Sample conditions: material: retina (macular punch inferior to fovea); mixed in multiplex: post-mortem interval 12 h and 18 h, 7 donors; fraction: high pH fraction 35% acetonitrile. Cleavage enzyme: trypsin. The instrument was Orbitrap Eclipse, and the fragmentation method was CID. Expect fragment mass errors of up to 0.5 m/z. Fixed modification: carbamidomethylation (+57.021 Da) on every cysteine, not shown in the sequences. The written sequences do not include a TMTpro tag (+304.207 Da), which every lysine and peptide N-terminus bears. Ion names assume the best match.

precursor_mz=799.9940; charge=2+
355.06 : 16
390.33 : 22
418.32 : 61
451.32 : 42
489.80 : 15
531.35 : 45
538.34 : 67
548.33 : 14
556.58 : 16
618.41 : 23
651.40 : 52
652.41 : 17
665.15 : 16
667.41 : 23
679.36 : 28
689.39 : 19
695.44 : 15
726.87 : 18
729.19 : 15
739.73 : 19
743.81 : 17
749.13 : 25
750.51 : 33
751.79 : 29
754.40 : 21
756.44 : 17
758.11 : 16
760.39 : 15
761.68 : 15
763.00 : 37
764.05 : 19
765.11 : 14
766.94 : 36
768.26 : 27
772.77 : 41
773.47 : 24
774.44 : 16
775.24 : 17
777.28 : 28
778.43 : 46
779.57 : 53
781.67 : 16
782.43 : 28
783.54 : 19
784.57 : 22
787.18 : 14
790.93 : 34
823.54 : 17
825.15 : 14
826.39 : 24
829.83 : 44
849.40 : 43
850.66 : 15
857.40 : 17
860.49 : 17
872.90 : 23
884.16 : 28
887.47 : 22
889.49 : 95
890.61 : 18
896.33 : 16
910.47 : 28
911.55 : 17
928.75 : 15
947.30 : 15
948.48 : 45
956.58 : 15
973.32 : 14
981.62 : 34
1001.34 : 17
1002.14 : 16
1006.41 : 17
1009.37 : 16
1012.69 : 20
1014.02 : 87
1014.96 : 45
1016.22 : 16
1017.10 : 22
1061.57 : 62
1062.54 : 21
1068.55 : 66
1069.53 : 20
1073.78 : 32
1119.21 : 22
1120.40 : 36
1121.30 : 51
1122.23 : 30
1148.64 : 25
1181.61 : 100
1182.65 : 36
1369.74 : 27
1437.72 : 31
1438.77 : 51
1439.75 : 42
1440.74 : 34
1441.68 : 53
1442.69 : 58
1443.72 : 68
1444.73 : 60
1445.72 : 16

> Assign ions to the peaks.
y1+ +K 451.32, y2+ +S 538.34, y3+ +L 651.40, y4+ +V 750.51, y5+ +C 910.47, y6+ +A 981.62, y7+ +S 1068.55, y8+ +L 1181.61, b1+ +I 418.32, b2+ +L 531.35, b3+ +S 618.41, b4+ +A 689.39, b5+ +C 849.40, b6+ +V 948.48, b7+ +L 1061.57, b8+ +S 1148.64, a1+ 390.33, p-H2O++ 790.93, y3+ 13C 652.41, y5+ 13C 911.55, b7+ 13C 1062.54, y7+ 13C 1069.53, y8+ 13C 1182.65

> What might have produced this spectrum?
ILSACVLSK (99%)

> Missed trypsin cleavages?
No, none.

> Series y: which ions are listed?
y1, y2, y3, y4, y5, y6, y7 and y8.

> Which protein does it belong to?
Protein-serine O-palmitoleoyltransferase porcupine (PORCN, Q9H237), residues 371 to 379.